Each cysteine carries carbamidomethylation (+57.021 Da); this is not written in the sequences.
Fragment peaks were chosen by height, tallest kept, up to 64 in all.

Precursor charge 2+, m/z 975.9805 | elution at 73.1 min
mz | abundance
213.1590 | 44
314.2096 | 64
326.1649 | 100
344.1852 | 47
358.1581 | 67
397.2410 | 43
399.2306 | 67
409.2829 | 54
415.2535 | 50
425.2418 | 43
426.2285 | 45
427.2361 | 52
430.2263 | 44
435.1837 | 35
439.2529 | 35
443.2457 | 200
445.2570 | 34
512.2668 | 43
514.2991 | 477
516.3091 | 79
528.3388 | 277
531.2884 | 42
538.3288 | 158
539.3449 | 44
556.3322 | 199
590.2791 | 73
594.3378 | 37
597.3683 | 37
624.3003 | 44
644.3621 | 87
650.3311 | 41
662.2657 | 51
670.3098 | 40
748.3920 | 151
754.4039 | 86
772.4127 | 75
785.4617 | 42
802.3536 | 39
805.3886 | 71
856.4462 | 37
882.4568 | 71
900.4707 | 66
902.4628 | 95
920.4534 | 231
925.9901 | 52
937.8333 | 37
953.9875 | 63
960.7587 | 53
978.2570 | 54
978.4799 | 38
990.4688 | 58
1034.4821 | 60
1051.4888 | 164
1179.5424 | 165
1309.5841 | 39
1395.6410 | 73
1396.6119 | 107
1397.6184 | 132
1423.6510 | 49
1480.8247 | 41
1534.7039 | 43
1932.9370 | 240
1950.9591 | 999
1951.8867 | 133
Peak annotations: 514.2991 (y(4)) | 748.3920 (y(6)) | 920.4534 (y(8)) | 1051.4888 (y(9)) | 1179.5424 (y(10)) | 590.2791 (y(10)^2+) | 1395.6410 (y(12)) | 805.3886 (y(14)^2+) | 213.1590 (b(2)) | 443.2457 (b(4)) | 556.3322 (b(5)) | 772.4127 (b(7)) | 900.4707 (b(8)) | 1534.7039 (b(14)) | 399.2306 (y(3)-H2O) | 425.2418 (b(4)-H2O) | 538.3288 (b(5)-H2O) | 754.4039 (b(7)-H2O) | 882.4568 (b(8)-H2O) | 314.2096 (a(3)) | 415.2535 (a(4)) | 528.3388 (a(5)) | 1950.9591 (prec)
What it could be:
#1 LVETLSEQMGDSFPEIR, probability 0.99
PTMs: none
Calculated mass: 1949.9404 Da
Mass error: +3.1 ppm
Explained intensity: 61%
Cleavages seen: 10 of 16
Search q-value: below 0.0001
Protein: Alanine--tRNA ligase (alaS, A5FIP9)
Precursor neutral mass: 1949.946 Da
Order not fixed by the main ion series: L1-V2, S6-E7, G10-D11, S12-F13, E15-R17

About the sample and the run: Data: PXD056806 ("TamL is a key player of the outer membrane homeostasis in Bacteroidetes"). The specimen is from Flavobacterium johnsoniae. Conditions of this sample: medium: CYE medium. Protease for the digest: trypsin. The data come from timsTOF Pro.